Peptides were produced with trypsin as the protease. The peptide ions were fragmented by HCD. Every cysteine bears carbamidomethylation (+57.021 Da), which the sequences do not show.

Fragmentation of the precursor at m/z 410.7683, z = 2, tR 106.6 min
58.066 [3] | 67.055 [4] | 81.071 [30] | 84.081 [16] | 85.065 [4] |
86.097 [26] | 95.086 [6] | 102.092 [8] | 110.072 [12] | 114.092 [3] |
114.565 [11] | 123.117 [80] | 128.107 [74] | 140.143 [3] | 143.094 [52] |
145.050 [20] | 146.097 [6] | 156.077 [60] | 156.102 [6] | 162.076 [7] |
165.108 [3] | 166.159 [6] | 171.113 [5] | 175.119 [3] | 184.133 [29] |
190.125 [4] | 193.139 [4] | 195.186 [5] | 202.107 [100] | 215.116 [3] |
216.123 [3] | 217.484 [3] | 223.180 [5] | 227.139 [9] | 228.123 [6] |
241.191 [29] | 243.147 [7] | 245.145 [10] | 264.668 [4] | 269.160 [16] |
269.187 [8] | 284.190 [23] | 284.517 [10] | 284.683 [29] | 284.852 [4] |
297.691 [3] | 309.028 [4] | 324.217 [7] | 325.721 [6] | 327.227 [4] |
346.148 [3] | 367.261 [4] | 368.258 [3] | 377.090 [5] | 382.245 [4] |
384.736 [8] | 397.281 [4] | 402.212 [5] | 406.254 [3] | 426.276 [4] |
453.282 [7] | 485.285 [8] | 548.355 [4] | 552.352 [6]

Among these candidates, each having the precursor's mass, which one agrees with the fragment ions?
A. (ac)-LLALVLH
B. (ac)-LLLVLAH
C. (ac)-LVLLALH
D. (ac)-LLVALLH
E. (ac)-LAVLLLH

The answer is D. Number of matched b and y ions: 5 for A, 4 for B, 5 for C, 8 for D and 5 for E.

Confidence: 0.90
Fragment annotation: y1 (156.077), y2 (269.160), y3 (382.245), y4 (453.282), y5 (552.352), b1 (156.102), b2 (269.187), b3 (368.258), a1 (128.107), a2 (241.191), int(LVAL) (397.281), L/I immonium (86.097), H immonium (110.072)